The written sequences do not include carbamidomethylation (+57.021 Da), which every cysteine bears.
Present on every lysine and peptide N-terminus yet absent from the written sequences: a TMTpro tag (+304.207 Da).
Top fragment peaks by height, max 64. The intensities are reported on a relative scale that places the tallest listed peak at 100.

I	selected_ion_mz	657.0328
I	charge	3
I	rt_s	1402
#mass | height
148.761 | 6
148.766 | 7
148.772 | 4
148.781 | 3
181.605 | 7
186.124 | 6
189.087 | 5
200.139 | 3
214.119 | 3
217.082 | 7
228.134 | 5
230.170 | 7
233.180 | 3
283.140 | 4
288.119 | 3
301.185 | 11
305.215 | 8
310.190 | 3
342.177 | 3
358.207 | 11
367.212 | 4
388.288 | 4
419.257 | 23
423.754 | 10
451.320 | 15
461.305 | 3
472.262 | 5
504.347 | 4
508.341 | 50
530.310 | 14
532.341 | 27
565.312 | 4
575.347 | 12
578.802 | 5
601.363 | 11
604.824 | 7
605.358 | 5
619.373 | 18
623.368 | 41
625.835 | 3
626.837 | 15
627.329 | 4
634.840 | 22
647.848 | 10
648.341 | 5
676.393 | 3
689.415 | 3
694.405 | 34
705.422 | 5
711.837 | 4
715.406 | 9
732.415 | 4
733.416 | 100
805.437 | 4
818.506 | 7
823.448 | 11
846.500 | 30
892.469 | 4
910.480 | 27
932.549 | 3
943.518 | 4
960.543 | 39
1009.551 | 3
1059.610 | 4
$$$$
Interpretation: NLSNINVSEADGK (very high, 99%)
Modifications: only the fixed ones | Calculated monoisotopic mass: 1968.0773 Da | Error: -0.4 ppm | Intensity explained: 72% | Bonds covered: 12 of 12 | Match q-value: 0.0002 | Protein match: Condensin complex subunit 2 (Ncaph, Q8C156) | Protein's organism: Mus musculus | Observed mass: 1968.077 Da | Termini: one end was not made by the enzyme | Order not fixed by the main ion series: none
Assigned peaks: int. NV-CO 186.124; int. SE-CO 189.087; int. NI-CO 200.139; int. NV 214.119; int. SE 217.082; int. NI 228.134; int. SEA 288.119; tag ion 305.215; int. NIN 342.177; b1 419.257; y1 451.320; a2 504.347; y2 508.341; b2 532.341; b3-H2O 601.363; y3-H2O 605.358; b3 619.373; y3 623.368; y4-H2O 676.393; y4 694.405; a4 705.422; b4-H2O 715.406; b4 733.416; y5-H2O 805.437; a5 818.506; y5 823.448; b5 846.500; y6-H2O 892.469; y6 910.480; a6 932.549; b6-NH3 943.518; b6 960.543; y7 1009.551; b7 1059.610

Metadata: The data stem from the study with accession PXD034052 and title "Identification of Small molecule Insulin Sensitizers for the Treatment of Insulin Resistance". Material from Mus musculus was analysed. Conditions of this sample: multiplex: pooled TMTpro-16plex channels of mixed experimental conditions. Proteolysis: trypsin. Run on Orbitrap Eclipse, fragmented with HCD.